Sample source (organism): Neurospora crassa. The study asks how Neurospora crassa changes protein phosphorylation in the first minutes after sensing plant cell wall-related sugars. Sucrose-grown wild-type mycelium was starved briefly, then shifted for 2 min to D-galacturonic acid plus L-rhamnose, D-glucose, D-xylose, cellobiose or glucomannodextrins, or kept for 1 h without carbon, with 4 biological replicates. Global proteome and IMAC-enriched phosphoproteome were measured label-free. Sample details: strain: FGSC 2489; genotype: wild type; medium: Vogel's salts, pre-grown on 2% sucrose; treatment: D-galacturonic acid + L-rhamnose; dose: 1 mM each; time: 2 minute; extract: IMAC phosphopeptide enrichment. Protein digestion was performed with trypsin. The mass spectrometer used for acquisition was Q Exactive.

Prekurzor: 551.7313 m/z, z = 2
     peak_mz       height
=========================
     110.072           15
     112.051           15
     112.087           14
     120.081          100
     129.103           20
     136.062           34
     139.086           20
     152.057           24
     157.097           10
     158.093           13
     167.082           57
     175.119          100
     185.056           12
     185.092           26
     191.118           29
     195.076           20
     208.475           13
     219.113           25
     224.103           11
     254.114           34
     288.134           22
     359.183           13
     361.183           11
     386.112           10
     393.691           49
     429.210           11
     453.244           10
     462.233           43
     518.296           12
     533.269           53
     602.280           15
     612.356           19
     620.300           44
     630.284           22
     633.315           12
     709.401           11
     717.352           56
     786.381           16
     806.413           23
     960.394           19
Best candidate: FAS(+79.97)PSATADR - confident
Modifications: phosphorylation on S3
Intensity explained: 66%
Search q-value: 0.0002
From protein: VAD-4 (vad-4, Q7RWE7)
Residues: 674-683
Order not fixed by the main ion series: F1-A2, A8-D9
Matched peaks: 175.119 (y1); 361.183 (y3); 462.233 (y4); 533.269 (y5); 620.300 (y6); 717.352 (y7); 359.183 (y7++); 219.113 (b2); 386.112 (b3); 158.093 (y1-NH3); 786.381 (y8-H3PO4); 393.691 (y8-H3PO4++); 429.210 (y9-H3PO4++); 288.134 (b3-H3PO4); 191.118 (a2); 157.097 (internal-PS-CO); 167.082 (internal-PS-H2O); 185.092 (internal-PS); 112.087 (immonium R-NH3); 120.081 (immonium F)